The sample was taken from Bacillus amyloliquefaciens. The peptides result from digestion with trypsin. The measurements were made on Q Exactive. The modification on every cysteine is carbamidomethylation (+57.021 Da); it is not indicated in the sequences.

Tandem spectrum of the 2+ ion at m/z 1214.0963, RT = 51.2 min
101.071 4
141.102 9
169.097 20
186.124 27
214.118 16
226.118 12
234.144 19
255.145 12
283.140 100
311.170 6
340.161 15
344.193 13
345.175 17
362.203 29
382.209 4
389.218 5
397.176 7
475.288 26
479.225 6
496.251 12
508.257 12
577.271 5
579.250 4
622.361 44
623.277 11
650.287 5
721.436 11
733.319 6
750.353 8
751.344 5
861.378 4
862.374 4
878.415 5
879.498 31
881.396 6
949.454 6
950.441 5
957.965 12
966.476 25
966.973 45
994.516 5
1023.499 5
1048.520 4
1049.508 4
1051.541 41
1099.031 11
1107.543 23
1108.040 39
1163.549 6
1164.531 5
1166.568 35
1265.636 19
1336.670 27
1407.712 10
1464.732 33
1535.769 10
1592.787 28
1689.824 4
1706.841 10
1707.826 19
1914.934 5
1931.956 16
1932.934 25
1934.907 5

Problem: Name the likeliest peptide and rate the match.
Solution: NVPANPQNGAGAAVDGDGTVFIQSK 99%

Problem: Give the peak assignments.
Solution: PAN internal at 283.14, y(20)^2+ M+1 at 966.97, y(5) at 622.36, y(10) at 1051.54, y(23)^2+ M+1 at 1108.04, y(11) at 1166.57, y(15) at 1464.73, y(8) at 879.50, y(3) at 362.20, y(17) at 1592.79, y(13) at 1336.67, a(2) at 186.12, y(4) at 475.29, y(20)^2+ at 966.48, y(23)^2+ at 1107.54, PA internal at 169.10, y(12) at 1265.64, y(2) at 234.14, y(3)-17 at 345.18, b(2) at 214.12, y(20) at 1931.96, NPQ internal at 340.16, y(3)-18 at 344.19, y(20)-17^2+ at 957.97, b(5) at 496.25, PQ internal at 226.12, y(23)-17^2+ at 1099.03, y(14) at 1407.71, y(16) at 1535.77, y(18) at 1706.84, PA-28 internal at 141.10, b(3) at 311.17, b(5)-17 at 479.23, y(9) at 994.52, y(21)^2+ at 1023.50, y(20)-17 at 1914.93, FIQ internal at 389.22, b(21)-18 at 1934.91, immonium Q at 101.07, b(4) at 382.21

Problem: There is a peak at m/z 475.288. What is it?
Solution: The peak at m/z 475.288 comes from y(4), that is, the last 4 residues (IQSK), charge 1+.

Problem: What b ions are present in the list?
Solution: b2, b3, b4 and b5.

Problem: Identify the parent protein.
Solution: Pyrrolo-quinoline quinone repeat domain-containing protein (BKP66_06095, A0AAP7TBB0), residues 94 to 118 (not unique: other genes encoding it, 1).

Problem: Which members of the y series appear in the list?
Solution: y2, y3, y4, y5, y8, y9, y10, y11, y12, y13, y14, y15, y16, y17, y18, y20, y21 and y23.